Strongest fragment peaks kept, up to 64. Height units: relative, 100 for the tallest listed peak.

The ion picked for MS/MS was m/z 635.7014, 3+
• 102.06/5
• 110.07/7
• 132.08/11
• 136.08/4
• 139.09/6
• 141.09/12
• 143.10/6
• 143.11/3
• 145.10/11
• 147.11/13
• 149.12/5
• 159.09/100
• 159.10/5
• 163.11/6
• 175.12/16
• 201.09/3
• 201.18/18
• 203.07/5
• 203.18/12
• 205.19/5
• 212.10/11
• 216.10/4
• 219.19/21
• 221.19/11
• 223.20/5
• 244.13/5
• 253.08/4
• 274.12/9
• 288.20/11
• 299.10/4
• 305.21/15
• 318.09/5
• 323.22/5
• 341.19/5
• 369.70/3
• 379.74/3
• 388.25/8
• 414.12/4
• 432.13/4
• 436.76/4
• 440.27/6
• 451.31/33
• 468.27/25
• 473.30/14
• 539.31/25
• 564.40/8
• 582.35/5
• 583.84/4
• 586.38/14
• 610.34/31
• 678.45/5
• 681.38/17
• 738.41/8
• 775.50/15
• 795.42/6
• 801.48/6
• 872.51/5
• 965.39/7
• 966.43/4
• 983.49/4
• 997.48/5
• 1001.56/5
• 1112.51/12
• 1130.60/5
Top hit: [+304.2054]-PAISQAEEPNIK[+304.2054]
ID confidence: very strong
Formula: C70[13C]14H141N21[15N]2O26; Matched intensity: 19%; Backbone bonds with an ion: 9 of 11; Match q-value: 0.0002; Organism: Penaeus vannamei; Peptide ends: one end was not made by the enzyme; Stretches of unproven order: P1-A2, S4-Q5
Identified fragments: 102.06 = immonium E | 379.74 = y4-NH3²⁺ | 388.25 = y4²⁺ | 451.31 = y1 | 473.30 = b2 | 564.40 = y2 | 586.38 = b3 | 678.45 = y3 | 775.50 = y4 | 801.48 = b5 | 872.51 = b6 | 1001.56 = b7 | 1130.60 = b8

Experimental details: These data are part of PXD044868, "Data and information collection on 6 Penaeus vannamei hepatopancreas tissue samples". The sample was prepared from Penaeus vannamei. Sample details: material: hepatopancreas; treatment: white spot syndrome virus infection; time: 12 h post infection. Enzymatic digestion was performed using trypsin. Measured on Q Exactive HF.